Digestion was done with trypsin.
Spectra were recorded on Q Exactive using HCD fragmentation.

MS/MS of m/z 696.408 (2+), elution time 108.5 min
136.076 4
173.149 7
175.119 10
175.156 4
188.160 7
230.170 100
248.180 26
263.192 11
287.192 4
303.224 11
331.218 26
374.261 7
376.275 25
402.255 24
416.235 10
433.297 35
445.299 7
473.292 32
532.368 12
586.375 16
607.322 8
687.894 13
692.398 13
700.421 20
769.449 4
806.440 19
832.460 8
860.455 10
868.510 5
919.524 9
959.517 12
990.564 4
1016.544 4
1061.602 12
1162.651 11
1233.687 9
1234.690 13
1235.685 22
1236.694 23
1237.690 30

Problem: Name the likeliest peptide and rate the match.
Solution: [TMT6plex]-TAALNC[Carbamidomethyl]VGK[TMT6plex], probability 0.99

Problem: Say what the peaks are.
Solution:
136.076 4 unknown
173.149 7 unknown
175.119 10 unknown
175.156 4 unknown
188.160 7 unknown
230.170 100 intact tag
248.180 26 unknown
263.192 11 unknown
287.192 4 unknown
303.224 11 a1+
331.218 26 b1+
374.261 7 a2+
376.275 25 y1+
402.255 24 b2+
416.235 10 unknown
433.297 35 y2+
445.299 7 a3+
473.292 32 b3+
532.368 12 y3+
586.375 16 b4+
607.322 8 unknown
687.894 13 p-NH3++
692.398 13 y4+
700.421 20 b5+
769.449 4 unknown
806.440 19 y5+
832.460 8 a6+
860.455 10 b6+
868.510 5 unknown
919.524 9 y6+
959.517 12 b7+
990.564 4 y7+
1016.544 4 b8+
1061.602 12 y8+
1162.651 11 unknown
1233.687 9 unknown
1234.690 13 unknown
1235.685 22 unknown
1236.694 23 unknown
1237.690 30 unknown

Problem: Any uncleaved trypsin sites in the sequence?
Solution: No.